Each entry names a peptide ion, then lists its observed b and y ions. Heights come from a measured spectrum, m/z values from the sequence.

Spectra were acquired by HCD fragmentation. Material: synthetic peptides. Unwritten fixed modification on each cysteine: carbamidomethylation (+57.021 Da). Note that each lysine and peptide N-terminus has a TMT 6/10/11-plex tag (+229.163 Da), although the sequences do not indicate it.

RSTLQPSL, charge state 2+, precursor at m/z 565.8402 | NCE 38
132.102, 40 = y1; 219.134, 250 = y2; 316.187, 689 = y3; 386.271, 50 = b1; 408.250, 999 = b5 2+;
444.245, 10 = y4; 456.777, 280 = b6 2+; 473.303, 10 = b2; 500.293, 310 = b7 2+; 574.351, 50 = b3;
658.377, 10 = y6; 687.435, 210 = b4; 815.494, 649 = b5; 999.578, 20 = b7

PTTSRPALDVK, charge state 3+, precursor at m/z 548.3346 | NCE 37
376.276, 410 = y1; 386.729, 615 = b5 2+; 428.271, 102 = b2; 436.276, 102 = y6 2+; 470.774, 26 = b7 2+;
475.344, 973 = y2; 514.327, 26 = y7 2+; 529.318, 205 = b3; 557.843, 51 = y8 2+; 584.830, 999 = b9 2+;
590.371, 435 = y3; 608.367, 77 = y9 2+; 616.350, 128 = b4; 634.364, 77 = b10 2+; 658.890, 102 = y10 2+;
703.455, 230 = y4; 772.451, 26 = b5; 774.492, 102 = y5; 871.545, 512 = y6; 1168.652, 26 = b9

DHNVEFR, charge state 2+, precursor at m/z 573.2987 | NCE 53
175.119, 829 = y1; 322.187, 669 = y2; 345.197, 999 = b1; 451.230, 30 = y3; 482.256, 909 = b2;
550.298, 50 = y4; 596.299, 400 = b3; 664.341, 60 = y5; 695.367, 50 = b4; 801.400, 130 = y6

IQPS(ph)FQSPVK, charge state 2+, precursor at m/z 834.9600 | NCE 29
343.254, 529 = b1; 376.276, 350 = y1; 471.313, 999 = b2; 572.397, 300 = y3; 659.429, 180 = y4;
787.488, 60 = y5; 934.556, 100 = y6; 1010.491, 20 = b6; 1198.607, 60 = y8; 1293.644, 20 = b9

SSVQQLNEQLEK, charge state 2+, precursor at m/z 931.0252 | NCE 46
317.202, 599 = b1; 376.276, 300 = y1; 404.234, 999 = b2; 503.303, 549 = b3; 505.318, 210 = y2;
618.402, 100 = y3; 631.361, 529 = b4; 746.461, 40 = y4; 759.420, 290 = b5; 872.504, 50 = b6;
875.504, 30 = y5; 986.547, 50 = b7; 989.547, 20 = y6; 1115.589, 20 = b8

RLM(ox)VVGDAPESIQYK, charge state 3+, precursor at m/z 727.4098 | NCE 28
334.202, 60 = y3 2+; 376.276, 370 = y1; 390.744, 20 = y4 2+; 422.767, 60 = b5 2+; 434.260, 20 = y5 2+;
508.792, 999 = b7 2+; 539.339, 549 = y2; 544.310, 230 = b8 2+; 547.308, 360 = y7 2+; 582.827, 50 = y8 2+;
592.837, 70 = b9 2+; 657.358, 270 = b10 2+; 667.398, 609 = y3; 700.874, 350 = b11 2+; 718.385, 200 = y11 2+;
757.416, 200 = b12 2+; 780.482, 110 = y4; 821.445, 270 = b13 2+; 867.514, 130 = y5; 902.977, 60 = b14 2+;
996.556, 50 = y6; 1016.576, 80 = b7; 1087.613, 110 = b8; 1093.609, 100 = y7; 1164.646, 150 = y8

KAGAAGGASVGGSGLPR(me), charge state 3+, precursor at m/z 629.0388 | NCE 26
189.135, 90 = y1; 286.187, 120 = y2; 329.736, 80 = b2 2+; 358.247, 70 = b3 2+; 393.766, 240 = b4 2+;
429.284, 370 = b5 2+; 457.795, 200 = b6 2+; 486.306, 230 = b7 2+; 521.824, 529 = b8 2+; 543.325, 70 = y5;
565.340, 739 = b9 2+; 600.346, 180 = y6; 614.874, 809 = b10 2+; 643.385, 240 = b11 2+; 657.368, 999 = y7;
671.896, 90 = b12 2+; 743.923, 120 = b14 2+; 756.436, 130 = y8; 800.465, 170 = b15 2+; 843.468, 200 = y9;
1028.548, 100 = y12

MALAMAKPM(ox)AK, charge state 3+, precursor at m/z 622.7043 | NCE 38
346.204, 38 = y4 2+; 361.211, 448 = b1; 376.276, 423 = y1; 432.248, 384 = b2; 447.313, 230 = y2;
545.332, 435 = b3; 560.352, 77 = y6 2+; 588.356, 999 = b7 2+; 594.348, 166 = y3; 616.369, 410 = b4;
625.872, 51 = y7 2+; 636.882, 38 = b8 2+; 661.390, 51 = y8 2+; 691.401, 243 = y4; 717.932, 38 = y9 2+;
745.919, 38 = b10 2+; 747.409, 218 = b5; 753.451, 64 = y10 2+; 818.447, 205 = b6

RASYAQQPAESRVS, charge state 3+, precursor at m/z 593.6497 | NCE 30
106.050, 10 = y1; 361.219, 10 = y3; 373.196, 290 = y7 2+; 389.724, 50 = b5 2+; 437.225, 10 = y8 2+;
448.251, 210 = y4; 453.753, 270 = b6 2+; 517.783, 999 = b7 2+; 566.309, 30 = b8 2+; 577.294, 60 = y5;
601.828, 70 = b9 2+; 648.331, 80 = y6; 666.349, 240 = b10 2+; 709.865, 20 = b11 2+; 745.384, 719 = y7;
778.441, 30 = b5; 873.442, 80 = y8; 906.500, 80 = b6; 1034.558, 70 = b7

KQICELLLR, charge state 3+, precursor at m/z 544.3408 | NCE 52
175.119, 999 = y1; 288.203, 120 = y2; 294.218, 250 = b1 2+; 358.247, 639 = b2 2+; 401.287, 260 = y3;
414.789, 270 = b3 2+; 494.804, 330 = b4 2+; 514.371, 180 = y4; 559.326, 220 = b5 2+; 587.428, 110 = b1;
643.414, 90 = y5; 715.487, 50 = b2; 803.444, 90 = y6; 828.571, 30 = b3; 916.528, 50 = y7;
1044.587, 40 = y8

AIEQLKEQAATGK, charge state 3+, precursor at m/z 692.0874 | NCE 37
301.207, 969 = b1; 376.276, 280 = y1; 414.291, 549 = b2; 433.297, 609 = y2; 534.345, 769 = y3;
543.334, 609 = b3; 571.371, 639 = b6 2+; 605.382, 789 = y4; 635.892, 749 = b7 2+; 645.893, 430 = y8 2+;
671.393, 649 = b4; 676.419, 809 = y5; 699.922, 999 = b8 2+; 702.435, 270 = y9 2+; 735.440, 739 = b9 2+;
766.464, 450 = y10 2+; 770.959, 569 = b10 2+; 784.477, 390 = b5; 804.478, 490 = y6; 821.482, 260 = b11 2+;
830.985, 509 = y11 2+; 849.993, 160 = b12 2+; 887.527, 589 = y12 2+; 933.520, 559 = y7; 1141.734, 50 = b6;
1270.777, 70 = b7; 1290.778, 80 = y8; 1398.836, 50 = b8; 1403.862, 20 = y9; 1469.873, 60 = b9;
1540.910, 30 = b10

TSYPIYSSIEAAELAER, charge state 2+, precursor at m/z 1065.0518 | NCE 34
175.119, 300 = y1; 304.162, 20 = y2; 331.218, 350 = b1; 375.199, 50 = y3; 418.250, 609 = b2;
488.283, 220 = y4; 581.313, 999 = b3; 617.325, 50 = y5; 678.366, 70 = b4; 688.362, 40 = y6;
759.400, 250 = y7; 774.899, 30 = y14 2+; 791.450, 280 = b5; 888.442, 110 = y8; 954.513, 180 = b6;
1001.526, 50 = y9; 1041.545, 80 = b7; 1088.558, 140 = y10; 1128.578, 80 = b8; 1175.590, 230 = y11;
1241.661, 50 = b9; 1338.654, 270 = y12; 1370.704, 100 = b10; 1441.741, 50 = b11; 1451.738, 60 = y13;
1512.778, 20 = b12; 1548.790, 659 = y14; 1641.821, 40 = b13; 1711.854, 80 = y15; 1798.886, 80 = y16

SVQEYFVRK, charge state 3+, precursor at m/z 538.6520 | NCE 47
317.202, 519 = b1; 376.276, 819 = y1; 389.760, 30 = y4 2+; 416.271, 709 = b2; 471.292, 180 = y5 2+;
544.329, 699 = b3; 599.843, 70 = y7 2+; 673.372, 999 = b4; 778.514, 40 = y4; 836.435, 290 = b5;
983.504, 60 = b6; 1070.620, 50 = y6